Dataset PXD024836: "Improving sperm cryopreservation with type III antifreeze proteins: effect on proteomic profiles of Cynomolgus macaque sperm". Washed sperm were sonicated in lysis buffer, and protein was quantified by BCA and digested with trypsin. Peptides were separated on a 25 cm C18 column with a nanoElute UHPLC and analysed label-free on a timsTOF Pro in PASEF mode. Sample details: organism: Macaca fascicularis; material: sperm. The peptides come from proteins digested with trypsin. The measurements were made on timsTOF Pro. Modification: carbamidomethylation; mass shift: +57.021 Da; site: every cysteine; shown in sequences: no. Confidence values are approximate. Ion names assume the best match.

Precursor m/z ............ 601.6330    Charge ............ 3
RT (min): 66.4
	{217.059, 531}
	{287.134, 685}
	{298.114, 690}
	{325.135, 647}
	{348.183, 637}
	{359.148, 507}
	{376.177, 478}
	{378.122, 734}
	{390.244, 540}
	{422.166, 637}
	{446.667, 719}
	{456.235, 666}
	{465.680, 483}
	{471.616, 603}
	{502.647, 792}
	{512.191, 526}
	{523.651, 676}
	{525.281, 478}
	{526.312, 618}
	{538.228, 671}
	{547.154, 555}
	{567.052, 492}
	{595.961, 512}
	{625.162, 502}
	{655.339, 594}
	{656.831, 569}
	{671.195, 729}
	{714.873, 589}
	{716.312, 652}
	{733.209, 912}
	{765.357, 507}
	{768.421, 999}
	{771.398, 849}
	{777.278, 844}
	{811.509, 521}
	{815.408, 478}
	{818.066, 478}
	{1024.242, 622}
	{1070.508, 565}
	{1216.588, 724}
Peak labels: 526.312 -> y4 | 655.339 -> y5 | 768.421 -> y6 | 1216.588 -> y10 | 714.873 -> y12^2+ | 656.831 -> y11-17^2+ | 456.235 -> b4-18 | 595.961 -> precursor-17^3+
Peptide candidates:
1. M[Oxidation]NLVLFDDALEHLTR (very likely)
Chemical formula: C79H127N21O25S; Theoretical neutral mass: 1801.9033 Da; Matched intensity: 21%; Cleavages seen: 5 of 14; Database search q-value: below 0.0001